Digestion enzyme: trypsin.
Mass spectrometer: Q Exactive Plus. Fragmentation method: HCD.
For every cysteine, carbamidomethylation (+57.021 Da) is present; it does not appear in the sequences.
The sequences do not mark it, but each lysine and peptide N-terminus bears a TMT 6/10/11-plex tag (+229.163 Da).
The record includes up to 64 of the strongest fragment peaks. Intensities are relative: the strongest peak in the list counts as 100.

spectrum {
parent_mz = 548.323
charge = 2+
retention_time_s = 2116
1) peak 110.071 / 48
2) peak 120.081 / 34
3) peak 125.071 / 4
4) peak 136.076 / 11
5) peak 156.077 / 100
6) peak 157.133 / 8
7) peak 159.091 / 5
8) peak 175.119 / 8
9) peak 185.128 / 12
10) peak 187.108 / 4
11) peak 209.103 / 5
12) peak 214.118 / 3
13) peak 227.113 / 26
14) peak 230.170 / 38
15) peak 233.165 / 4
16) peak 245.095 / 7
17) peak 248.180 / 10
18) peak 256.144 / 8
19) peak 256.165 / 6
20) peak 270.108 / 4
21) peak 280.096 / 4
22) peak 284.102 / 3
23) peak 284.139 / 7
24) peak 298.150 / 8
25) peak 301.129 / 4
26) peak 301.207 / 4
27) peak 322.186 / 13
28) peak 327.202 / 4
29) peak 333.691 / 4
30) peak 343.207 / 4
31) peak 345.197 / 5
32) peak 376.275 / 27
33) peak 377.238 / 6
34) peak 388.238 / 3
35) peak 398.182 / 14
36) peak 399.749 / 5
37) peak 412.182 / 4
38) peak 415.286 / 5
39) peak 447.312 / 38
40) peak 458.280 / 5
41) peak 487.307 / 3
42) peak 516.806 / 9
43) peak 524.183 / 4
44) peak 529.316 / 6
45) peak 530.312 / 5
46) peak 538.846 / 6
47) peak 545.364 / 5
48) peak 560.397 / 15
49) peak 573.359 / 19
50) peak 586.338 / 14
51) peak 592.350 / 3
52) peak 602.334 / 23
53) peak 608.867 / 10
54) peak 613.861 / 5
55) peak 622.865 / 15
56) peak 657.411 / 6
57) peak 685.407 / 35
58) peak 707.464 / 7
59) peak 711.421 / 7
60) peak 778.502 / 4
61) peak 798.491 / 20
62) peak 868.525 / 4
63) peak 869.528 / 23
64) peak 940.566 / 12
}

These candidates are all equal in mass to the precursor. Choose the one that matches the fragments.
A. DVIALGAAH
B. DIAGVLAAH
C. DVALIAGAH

It's B: DIAGVLAAH. A count of matched b and y ions gives 7 for A, 11 for B and 6 for C.

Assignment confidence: high, 99%
Peak identities:
110.071 → H immonium
156.077 → y1
209.103 → y2-H2O
227.113 → y2
230.170 → whole tag
256.165 → int LAA
298.150 → y3
345.197 → b1
458.280 → b2
529.316 → b3
586.338 → b4
657.411 → a5
685.407 → b5
798.491 → b6
869.528 → b7
940.566 → b8